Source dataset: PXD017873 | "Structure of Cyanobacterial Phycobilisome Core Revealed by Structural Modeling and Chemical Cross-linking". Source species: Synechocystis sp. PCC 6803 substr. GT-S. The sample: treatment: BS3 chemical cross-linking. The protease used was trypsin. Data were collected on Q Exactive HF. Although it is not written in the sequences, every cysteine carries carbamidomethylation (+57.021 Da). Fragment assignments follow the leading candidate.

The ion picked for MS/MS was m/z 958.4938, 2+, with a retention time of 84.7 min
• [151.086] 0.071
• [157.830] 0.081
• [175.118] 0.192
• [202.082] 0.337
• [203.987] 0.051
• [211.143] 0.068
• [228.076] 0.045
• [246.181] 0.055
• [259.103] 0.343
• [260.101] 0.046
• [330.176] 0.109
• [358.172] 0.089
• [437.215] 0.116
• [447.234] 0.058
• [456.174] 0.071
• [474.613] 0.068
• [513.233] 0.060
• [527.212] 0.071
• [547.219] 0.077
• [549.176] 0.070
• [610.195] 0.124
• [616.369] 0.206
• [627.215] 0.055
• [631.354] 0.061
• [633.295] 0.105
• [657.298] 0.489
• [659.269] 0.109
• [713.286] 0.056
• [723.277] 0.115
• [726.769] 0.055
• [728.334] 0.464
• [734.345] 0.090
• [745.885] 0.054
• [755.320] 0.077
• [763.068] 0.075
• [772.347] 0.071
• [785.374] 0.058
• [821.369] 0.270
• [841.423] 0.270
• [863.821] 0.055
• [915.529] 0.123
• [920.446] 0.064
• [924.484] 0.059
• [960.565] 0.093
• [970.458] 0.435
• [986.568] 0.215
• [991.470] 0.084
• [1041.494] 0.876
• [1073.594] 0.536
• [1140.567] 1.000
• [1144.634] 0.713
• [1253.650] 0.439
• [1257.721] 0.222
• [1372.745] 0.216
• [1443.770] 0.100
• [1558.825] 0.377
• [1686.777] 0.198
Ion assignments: 246.181 [y2] | 616.369 [y5] | 915.529 [y7] | 986.568 [y8] | 1073.594 [y9] | 1144.634 [y10] | 1257.721 [y11] | 1372.745 [y12] | 1443.770 [y13] | 202.082 [b2] | 259.103 [b3] | 358.172 [b4] | 659.269 [b7] | 772.347 [b8] | 456.174 [b5-NH3] | 527.212 [b6-NH3] | 755.320 [b8-NH3] | 330.176 [a4]
Best match: NSGVDADIASAWIQELVK (confidence 0.99)
Formula: C84H134N22O29
Calculated monoisotopic mass: 1914.9687 Da
Intensity explained: 34%
Cleavages seen: 12 of 17
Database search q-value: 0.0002
Protein: Sll1239 protein (sll1239, P74001)
Residues the ladder does not order: N1-S2, W12-I13, Q14-L16, V17-K18